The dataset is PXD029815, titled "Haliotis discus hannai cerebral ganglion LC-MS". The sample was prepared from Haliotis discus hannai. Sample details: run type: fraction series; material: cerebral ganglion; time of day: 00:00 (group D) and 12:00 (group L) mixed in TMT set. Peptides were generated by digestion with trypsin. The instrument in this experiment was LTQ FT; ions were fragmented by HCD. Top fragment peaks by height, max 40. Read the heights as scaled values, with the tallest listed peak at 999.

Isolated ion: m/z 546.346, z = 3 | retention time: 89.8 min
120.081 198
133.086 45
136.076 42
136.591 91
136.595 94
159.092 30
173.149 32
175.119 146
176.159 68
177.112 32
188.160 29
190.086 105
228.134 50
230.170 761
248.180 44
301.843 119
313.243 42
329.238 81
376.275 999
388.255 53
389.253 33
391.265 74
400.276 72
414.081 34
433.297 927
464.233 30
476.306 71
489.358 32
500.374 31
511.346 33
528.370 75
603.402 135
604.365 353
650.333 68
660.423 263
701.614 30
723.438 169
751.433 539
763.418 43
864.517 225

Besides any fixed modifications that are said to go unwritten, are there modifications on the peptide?
Yes, the peptide bears a TMT 6/10/11-plex tag on the N-terminus and a TMT 6/10/11-plex tag on K12.

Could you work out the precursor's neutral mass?
With 1.00728 as the proton mass, (m/z − 1.00728) × 3 = 1636.016 Da.

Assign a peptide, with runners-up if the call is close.
[+229.1629]-VFAGFLLGGIGK[+229.1629], probability 0.99

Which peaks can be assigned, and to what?
120.081 [immonium F] | 228.134 [LGG internal] | 230.170 [whole tag] | 329.238 [b1] | 376.275 [y1] | 433.297 [y2] | 476.306 [b2] | 528.370 [y3-18] | 603.402 [y4] | 604.365 [b4] | 660.423 [y5] | 723.438 [a5] | 751.433 [b5] | 864.517 [b6]

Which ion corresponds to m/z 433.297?
m/z: 433.297 | Ion: y2 | Description: the last 2 residues (GK), charge 1+

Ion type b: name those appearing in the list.
b1, b2, b4, b5 and b6.

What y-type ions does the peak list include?
y1, y2, y4 and y5.

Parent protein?
Hemocyanin type 1 (A0A7R6RYX0), residues 745 to 756.